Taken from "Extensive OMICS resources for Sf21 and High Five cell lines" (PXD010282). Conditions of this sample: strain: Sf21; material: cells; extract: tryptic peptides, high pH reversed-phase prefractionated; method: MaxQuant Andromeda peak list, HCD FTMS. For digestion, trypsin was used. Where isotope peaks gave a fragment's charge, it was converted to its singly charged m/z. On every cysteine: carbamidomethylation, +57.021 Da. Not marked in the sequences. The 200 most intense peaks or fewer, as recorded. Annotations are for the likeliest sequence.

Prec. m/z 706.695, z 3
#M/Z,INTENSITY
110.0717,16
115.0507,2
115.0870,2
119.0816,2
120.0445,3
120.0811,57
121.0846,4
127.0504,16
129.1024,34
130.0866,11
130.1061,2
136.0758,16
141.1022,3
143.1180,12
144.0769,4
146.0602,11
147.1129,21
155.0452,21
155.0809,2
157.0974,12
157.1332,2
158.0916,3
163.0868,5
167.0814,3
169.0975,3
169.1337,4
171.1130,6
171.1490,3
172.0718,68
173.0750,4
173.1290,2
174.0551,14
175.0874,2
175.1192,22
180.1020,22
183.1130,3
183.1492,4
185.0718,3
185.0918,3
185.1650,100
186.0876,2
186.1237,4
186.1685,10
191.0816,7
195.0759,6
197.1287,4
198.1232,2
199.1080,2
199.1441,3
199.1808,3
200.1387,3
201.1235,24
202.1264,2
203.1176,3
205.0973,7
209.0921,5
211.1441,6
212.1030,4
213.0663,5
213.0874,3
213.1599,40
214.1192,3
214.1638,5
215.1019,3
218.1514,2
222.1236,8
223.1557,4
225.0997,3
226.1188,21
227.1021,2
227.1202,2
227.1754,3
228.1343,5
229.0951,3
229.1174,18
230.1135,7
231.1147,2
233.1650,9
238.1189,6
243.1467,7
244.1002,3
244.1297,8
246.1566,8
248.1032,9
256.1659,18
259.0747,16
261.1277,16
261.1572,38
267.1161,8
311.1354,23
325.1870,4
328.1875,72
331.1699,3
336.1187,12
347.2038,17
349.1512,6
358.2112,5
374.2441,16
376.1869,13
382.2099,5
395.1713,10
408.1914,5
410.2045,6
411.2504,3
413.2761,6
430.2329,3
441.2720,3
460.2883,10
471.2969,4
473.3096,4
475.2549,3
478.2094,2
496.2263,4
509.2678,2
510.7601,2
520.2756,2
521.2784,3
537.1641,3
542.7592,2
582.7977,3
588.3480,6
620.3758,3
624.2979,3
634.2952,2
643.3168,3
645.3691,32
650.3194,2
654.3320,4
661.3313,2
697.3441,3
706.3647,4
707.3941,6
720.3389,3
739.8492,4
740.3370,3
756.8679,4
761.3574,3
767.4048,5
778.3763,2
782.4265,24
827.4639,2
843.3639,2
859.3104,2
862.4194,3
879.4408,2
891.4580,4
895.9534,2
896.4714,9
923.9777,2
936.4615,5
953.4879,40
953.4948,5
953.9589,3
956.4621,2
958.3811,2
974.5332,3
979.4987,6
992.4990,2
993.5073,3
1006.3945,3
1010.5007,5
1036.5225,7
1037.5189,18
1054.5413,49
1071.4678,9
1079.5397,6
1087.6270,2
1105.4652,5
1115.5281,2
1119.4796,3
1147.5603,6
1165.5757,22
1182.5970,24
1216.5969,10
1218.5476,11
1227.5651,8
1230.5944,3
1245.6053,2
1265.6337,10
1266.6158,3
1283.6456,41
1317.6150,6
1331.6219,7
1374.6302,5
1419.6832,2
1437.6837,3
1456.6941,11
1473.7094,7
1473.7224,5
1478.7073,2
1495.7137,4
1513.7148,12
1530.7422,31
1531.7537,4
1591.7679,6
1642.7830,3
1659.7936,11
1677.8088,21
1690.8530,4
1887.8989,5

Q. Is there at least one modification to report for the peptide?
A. Yes - oxidation to kynurenine on W7.

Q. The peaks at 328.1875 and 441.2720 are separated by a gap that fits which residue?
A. The peaks are 113.0845 apart, matching leucine or isoleucine (L/I) with residue mass 113.0841.

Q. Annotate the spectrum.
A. 110.07 imm H; 120.08 imm F; 121.08 imm F M+1; 144.08 int. GN-CO; 158.09 y1-NH3; 172.07 int. GN; 173.08 int. GN M+1; 175.12 y1; 185.17 a2; 186.09 int. GQ; 186.17 a2 M+1; 201.12 int. DL-CO; 202.13 int. DL-CO M+1; 205.10 int. FG; 212.10 int. TQ-H2O; 213.16 b2; 214.16 b2 M+1; 215.10 int. VD; 229.12 int. DL; 230.11 int. TQ; 231.11 int. TQ M+1; 233.17 int. LF-CO; 246.16 y2; 248.10 int. GW[Trp->Kynurenin]; 261.16 int. LF; 328.19 b3; 347.20 y3; 349.15 int. GW[Trp->Kynurenin]T; 376.19 int. DLF; 395.17 int. FGW[Trp->Kynurenin]; 413.28 a4; 441.27 b4; 460.29 y4; 475.25 int. VDLF; 496.23 int. FGW[Trp->Kynurenin]T; 582.80 y11-H2O^2+; 756.87 b14-H2O^2+; 782.43 y7; 879.44 y8-NH3; 895.95 y16^2+; 896.47 y8; 953.49 y9; 1036.52 y10-H2O; 1037.52 y10-NH3; 1054.54 y10; 1182.60 y11; 1265.63 y12-H2O; 1266.62 y12-NH3; 1283.65 y12; 1456.69 b13-NH3; 1473.71 b13; 1473.72 y13; 1513.71 b14-NH3; 1530.74 b14; 1531.75 b14 M+1; 1659.79 y15-H2O; 1677.81 y15; 1887.90 y17-H2O

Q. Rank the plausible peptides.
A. LVDLFGW[Trp->Kynurenin]TQTGNHGQITAR
Estimated confidence: high

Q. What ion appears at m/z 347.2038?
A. Ion: y3. m/z: 347.2038. Corresponds to the last 3 residues (TAR), charge 1+.

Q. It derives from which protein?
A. Uncharacterized protein LOC118278690 isoform X1 (LOC118278690, A0A9R0E6L3, Spodoptera frugiperda), residues 128 to 146 (not unique: other genes encoding it, 2).

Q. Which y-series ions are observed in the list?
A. y1, y2, y3, y4, y7, y8, y9, y10, y11, y12, y13, y15 and y16.

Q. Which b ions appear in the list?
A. b2, b3, b4, b13 and b14.